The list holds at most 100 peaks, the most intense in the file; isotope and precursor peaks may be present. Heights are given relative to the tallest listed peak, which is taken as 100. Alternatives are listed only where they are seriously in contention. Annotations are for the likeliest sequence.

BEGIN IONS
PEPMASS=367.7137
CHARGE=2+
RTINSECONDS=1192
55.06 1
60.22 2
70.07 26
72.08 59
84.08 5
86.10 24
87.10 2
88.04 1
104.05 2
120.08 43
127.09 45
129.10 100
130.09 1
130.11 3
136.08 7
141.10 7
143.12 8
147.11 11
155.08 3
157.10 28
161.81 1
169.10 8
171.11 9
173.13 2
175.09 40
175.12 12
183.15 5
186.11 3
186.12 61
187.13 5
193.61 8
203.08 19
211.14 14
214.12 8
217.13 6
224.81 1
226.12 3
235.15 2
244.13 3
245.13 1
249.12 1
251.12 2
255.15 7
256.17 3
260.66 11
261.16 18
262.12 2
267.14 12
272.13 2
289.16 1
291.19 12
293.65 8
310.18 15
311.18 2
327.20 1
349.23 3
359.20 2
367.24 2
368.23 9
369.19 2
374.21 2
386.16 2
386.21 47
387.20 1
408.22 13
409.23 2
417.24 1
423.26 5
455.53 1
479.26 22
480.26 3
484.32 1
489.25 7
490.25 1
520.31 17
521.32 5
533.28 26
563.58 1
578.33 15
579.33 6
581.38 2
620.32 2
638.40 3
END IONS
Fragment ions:
y1	147.11
y2	261.16
y3	408.22
y4	479.26
y5	578.33
b2	157.10
b3	256.17
b4	327.20
y1-NH3	130.09
y2-NH3	244.13
a2	129.10
V immonium	72.08
K-NH3 immonium	84.08
F immonium	120.08
a2 M+1	130.11
y3 M+1	409.23
y4 M+1	480.26
y5 M+1	579.33
Peptide: GVVAFNK (confident)
Matched intensity: 38%; Cleavages seen: 5 of 6; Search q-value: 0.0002; Species: Psylliodes chrysocephalus; Order not fixed by the main ion series: G1-V2

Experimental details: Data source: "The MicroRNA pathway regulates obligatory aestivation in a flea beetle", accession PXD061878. The analysed material came from Psylliodes chrysocephalus. Sample conditions: material: whole body, adult females (pool of 4). Digestion: trypsin. Instrument used: Q Exactive. Fragmentation used: HCD.